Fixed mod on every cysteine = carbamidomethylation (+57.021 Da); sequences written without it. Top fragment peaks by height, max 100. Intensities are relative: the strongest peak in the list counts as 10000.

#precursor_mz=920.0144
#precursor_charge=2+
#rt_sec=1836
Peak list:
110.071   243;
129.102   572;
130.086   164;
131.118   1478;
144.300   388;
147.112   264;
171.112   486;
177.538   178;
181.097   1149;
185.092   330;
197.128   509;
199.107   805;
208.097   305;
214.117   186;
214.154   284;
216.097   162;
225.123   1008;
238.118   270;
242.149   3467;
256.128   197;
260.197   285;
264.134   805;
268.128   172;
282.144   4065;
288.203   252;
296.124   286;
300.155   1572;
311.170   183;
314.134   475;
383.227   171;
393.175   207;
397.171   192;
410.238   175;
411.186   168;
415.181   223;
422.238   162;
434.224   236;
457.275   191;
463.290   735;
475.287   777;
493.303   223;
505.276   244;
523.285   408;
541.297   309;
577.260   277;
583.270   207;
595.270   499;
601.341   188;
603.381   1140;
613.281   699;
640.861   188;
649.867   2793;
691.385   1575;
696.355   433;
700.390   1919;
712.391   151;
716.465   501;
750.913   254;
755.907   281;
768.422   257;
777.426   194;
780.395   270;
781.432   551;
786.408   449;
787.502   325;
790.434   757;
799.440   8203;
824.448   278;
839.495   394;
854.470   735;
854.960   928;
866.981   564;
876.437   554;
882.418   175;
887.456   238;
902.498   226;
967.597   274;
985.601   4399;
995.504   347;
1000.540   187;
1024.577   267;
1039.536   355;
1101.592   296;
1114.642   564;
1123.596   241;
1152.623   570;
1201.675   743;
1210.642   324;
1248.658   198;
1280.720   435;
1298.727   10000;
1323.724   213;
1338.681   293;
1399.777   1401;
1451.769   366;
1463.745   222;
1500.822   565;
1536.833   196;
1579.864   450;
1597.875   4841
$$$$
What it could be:
#1 IQPTTPSEPTAIKSQLK 0.99
Molecular formula: C81H139N21O27 | Calculated mass: 1838.0149 Da | Matched intensity: 78% | Bonds covered: 14 of 16 | Species: Homo sapiens
Marked peaks:
y1-H2O 129.10
y1-NH3 130.09
y1 147.11
int(PT-CO) 171.11
int(PT-H2O) 181.10
int(PS) 185.09
int(PT) 199.11
a2 214.15
int(SQ) 216.10
b2-NH3 225.12
b2 242.15
y2 260.20
int(PTT-H2O) 282.14
int(PSE-H2O) 296.12
int(PTT) 300.16
int(PSE) 314.13
int(PTAI) 383.23
int(PSEP) 411.19
int(TPSE) 415.18
b4-H2O 422.24
y4-H2O 457.28
y4 475.29
y9++ 493.30
b5-H2O 523.29
b5 541.30
int(PSEPTA) 583.27
y11++ 601.34
y5 603.38
int(PTTPSE) 613.28
y12-H2O++ 640.86
y12++ 649.87
y13-H2O++ 691.39
y13++ 700.39
y6 716.47
y14++ 750.91
y7 787.50
y15++ 799.44
y16-H2O++ 854.47
y16-NH3++ 854.96
y9-H2O 967.60
y9 985.60
y10 1114.64
y11 1201.68
y12-H2O 1280.72
y12 1298.73
y13 1399.78
b14 1451.77
y14 1500.82
y15 1597.88

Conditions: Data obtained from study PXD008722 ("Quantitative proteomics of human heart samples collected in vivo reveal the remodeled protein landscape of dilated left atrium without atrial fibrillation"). Source organism: Homo sapiens. Conditions of this sample: material: right atrium biopsy; clinical group: mitral valve regurgitation; fraction: 12. Protease for the digest: trypsin. Spectra were acquired by HCD fragmentation; the instrument was Q Exactive.